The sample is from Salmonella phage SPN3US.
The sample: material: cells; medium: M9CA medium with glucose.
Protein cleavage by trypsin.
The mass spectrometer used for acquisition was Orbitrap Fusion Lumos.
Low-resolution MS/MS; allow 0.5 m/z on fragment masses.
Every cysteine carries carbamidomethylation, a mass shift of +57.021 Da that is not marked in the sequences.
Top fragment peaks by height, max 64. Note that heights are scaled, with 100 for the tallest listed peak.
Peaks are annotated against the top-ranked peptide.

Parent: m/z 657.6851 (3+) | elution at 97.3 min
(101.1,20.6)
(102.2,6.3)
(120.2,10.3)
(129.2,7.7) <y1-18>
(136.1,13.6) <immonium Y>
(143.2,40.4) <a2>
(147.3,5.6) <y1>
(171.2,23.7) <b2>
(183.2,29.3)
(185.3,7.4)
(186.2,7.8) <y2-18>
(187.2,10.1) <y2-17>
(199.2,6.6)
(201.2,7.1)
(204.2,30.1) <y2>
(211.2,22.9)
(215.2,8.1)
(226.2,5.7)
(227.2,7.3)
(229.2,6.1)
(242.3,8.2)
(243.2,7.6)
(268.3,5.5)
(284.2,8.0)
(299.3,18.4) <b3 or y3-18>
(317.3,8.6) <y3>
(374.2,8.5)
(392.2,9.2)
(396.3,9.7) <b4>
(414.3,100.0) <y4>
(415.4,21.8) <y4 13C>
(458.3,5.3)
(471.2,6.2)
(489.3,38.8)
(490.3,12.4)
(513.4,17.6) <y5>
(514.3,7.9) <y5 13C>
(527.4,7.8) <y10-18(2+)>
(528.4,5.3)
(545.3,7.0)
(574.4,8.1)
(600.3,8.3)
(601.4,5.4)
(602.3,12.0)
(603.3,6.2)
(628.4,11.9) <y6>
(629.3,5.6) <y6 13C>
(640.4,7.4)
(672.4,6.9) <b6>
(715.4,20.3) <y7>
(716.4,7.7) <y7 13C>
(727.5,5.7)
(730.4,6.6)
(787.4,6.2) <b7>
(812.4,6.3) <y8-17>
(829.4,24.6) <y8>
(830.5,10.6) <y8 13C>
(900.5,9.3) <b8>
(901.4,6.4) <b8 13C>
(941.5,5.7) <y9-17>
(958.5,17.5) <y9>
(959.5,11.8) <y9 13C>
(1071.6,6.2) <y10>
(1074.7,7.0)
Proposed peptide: GLQPLYDILENSDVPIGK
Confidence: firm
Mods: none
Theoretical neutral mass: 1970.0361 Da
Precursor mass error: -1.3 ppm
Explained intensity: 60%
Bond coverage: 14 of 17
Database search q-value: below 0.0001
Order not fixed by the main ion series: G1-L2, Q3-P4, L5-Y6